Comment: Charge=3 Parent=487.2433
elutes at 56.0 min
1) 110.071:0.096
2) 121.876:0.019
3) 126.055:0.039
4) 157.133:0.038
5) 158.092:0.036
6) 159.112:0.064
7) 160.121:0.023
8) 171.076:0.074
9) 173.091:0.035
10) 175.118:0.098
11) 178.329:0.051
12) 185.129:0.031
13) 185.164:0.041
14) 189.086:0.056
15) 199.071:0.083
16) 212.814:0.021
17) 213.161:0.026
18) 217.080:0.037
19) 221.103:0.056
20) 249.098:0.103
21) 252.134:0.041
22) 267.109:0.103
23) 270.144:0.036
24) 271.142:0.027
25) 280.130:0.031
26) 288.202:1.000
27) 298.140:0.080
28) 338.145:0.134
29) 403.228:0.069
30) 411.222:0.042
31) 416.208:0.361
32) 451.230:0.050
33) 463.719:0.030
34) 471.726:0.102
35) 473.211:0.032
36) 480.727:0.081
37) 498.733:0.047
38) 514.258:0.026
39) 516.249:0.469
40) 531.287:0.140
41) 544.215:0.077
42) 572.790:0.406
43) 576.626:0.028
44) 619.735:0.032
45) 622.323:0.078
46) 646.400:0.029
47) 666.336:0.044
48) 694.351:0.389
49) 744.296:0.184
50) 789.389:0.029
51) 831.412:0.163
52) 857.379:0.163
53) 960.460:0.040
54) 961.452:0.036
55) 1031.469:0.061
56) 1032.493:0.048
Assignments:
y1 175.12
y2 288.20
y3 403.23
y4 531.29
y5 694.35
y6 831.41
y6^2+ 416.21
y7 960.46
y7^2+ 480.73
y8^2+ 516.25
y9^2+ 572.79
y10^2+ 622.32
b2 217.08
y1-NH3 158.09
y4-NH3 514.26
y7-H2O^2+ 471.73
b2-H2O 199.07
b3-H2O 298.14
b4-H2O 411.22
a2 189.09
LA-CO internal 157.13
LA internal 185.13
VL-CO internal 185.16
VL internal 213.16
EH-H2O internal 249.10
EH internal 267.11
AEH internal 338.15
LAEH internal 451.23
HYQD internal 544.22
imm H 110.07
Possible peptides:
1) ESVLAEHYQDLR: 99%
Modifications: none; Formula: C63H98N18O22; Calculated monoisotopic mass: 1458.7103 Da; Matched intensity: 78%; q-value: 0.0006; From protein: Nucleoside diphosphate kinase, mitochondrial (NME4, O00746); Order taken from the database: E1-S2

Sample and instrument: organism=Homo sapiens. Conditions of this sample: strain: HEK293T; material: cells; treatment: bait: NME4. Proteolysis was carried out with trypsin. Mass spectrometer: Q Exactive HF. Fragmentation method: HCD.